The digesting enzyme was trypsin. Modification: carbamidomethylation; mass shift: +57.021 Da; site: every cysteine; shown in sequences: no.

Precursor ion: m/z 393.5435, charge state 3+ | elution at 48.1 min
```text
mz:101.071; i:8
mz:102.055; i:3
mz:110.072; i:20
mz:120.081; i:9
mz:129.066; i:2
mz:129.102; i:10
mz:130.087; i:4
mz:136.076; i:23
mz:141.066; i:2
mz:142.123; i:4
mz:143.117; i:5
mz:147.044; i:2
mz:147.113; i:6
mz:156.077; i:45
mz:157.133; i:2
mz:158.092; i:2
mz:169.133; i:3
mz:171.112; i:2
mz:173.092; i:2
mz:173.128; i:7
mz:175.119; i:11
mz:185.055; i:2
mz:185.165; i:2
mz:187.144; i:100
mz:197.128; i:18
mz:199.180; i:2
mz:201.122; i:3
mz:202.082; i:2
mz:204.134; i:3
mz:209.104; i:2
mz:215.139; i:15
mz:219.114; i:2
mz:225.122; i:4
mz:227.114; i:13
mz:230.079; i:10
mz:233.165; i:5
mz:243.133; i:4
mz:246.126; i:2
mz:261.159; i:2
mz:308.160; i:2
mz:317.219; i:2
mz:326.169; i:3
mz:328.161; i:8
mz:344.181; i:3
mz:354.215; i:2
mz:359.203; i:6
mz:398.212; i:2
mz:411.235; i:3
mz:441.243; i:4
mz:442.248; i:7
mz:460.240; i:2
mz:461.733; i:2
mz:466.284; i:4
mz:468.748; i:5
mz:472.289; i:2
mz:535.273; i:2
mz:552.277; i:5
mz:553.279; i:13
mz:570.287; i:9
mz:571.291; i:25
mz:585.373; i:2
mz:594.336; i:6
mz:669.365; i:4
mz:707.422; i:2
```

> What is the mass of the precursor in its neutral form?
First m/z − 1.00728, then × 3: 1177.609 Da.

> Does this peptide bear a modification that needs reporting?
Nope.

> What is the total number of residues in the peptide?
9 amino acid residues.

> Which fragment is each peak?
101.071: immonium Q, 102.055: a_1, 129.102: y_1-H2O, 130.087: y_1-NH3, 136.076: immonium Y, 147.113: y_1, 215.139: a_2, 225.122: b_2-H2O, 243.133: b_2, 354.215: y_5++, 411.235: y_6++, 460.240: y_7-NH3++, 468.748: y_7++, 594.336: y_4, 707.422: y_5

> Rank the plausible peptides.
1) ELDNLQYRK | confident, 99%
Likely also present: TIELTAH (2+, m/z 392.71): 156.077: y_1, 227.114: y_2, 328.161: y_3, 344.181: b_3, 441.243: y_4, 570.287: y_5